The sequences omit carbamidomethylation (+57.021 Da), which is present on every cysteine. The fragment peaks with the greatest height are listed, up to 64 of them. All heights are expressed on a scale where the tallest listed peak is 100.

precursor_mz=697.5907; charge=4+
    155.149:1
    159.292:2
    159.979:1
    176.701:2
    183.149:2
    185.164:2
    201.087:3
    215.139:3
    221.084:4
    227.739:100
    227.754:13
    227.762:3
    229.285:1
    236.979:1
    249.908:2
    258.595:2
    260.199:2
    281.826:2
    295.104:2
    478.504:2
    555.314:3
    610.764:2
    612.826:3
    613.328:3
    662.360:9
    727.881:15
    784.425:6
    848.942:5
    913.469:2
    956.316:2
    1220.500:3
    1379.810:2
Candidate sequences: {"LNFNSEGEAEELMVDNWRPAQPLK": 0.90}
Formula: C122H187N33O40S; Explained intensity: 25%; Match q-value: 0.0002
Ions assigned: y2 at 260.199, y9^2+ at 555.314, y10^2+ at 612.826, y10^2+ 13C at 613.328, y11^2+ at 662.360, y12^2+ at 727.881, y13^2+ at 784.425, y14^2+ at 848.942, y15^2+ at 913.469, b11 at 1220.500

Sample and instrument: The proteins had been digested by trypsin. Fragment ions were generated by HCD.